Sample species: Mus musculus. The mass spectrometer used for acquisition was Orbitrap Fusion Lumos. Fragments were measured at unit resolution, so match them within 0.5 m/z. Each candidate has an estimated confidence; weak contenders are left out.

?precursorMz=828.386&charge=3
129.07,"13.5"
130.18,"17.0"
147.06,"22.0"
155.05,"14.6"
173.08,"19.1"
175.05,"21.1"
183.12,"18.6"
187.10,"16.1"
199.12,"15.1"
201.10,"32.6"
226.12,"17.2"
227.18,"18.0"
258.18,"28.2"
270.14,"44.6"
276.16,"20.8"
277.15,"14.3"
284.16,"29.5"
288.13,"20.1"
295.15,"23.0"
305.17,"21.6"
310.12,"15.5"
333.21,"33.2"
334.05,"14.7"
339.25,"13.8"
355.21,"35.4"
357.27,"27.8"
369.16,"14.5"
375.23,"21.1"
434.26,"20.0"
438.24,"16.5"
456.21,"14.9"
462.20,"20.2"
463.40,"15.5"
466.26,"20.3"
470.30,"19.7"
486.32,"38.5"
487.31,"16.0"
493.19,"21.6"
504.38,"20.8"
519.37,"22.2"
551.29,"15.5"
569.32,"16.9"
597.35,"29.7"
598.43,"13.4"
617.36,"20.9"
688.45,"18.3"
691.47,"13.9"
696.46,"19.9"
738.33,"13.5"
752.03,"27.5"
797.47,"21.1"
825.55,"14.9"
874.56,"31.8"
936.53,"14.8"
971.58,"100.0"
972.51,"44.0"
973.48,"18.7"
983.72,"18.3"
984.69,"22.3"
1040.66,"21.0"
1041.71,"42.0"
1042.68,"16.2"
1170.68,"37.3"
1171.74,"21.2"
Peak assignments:
| m/z | ion |
|---|---|
| 129.07 | y1-H2O |
| 147.06 | y1 |
| 173.08 | a2 |
| 183.12 | b2-H2O |
| 201.10 | b2 |
| 258.18 | y2-H2O |
| 270.14 | b3-H2O |
| 276.16 | y2 |
| 288.13 | b3 |
| 375.23 | y3 |
| 470.30 | b5-H2O |
| 486.32 | y9++ or y4-H2O |
| 504.38 | y4 |
| 569.32 | b6-H2O |
| 617.36 | y5 |
| 688.45 | y6 or b7 |
| 874.56 | y8 |
| 971.58 | y9 |
| 972.51 | y9 13C |
| 1041.71 | y19++ |
Leading candidate: ISSLSVTSS(ph)PQSEEPGEALEVEK [40%] / ISSLSVTSSPQS(ph)EEPGEALEVEK [20%] / ISSLS(ph)VTSSPQSEEPGEALEVEK [15%] / ISSLSVTS(ph)SPQSEEPGEALEVEK [10%]
The fragments leave the site open.
Taxon: Mus musculus; Precursor neutral mass: 2482.136 Da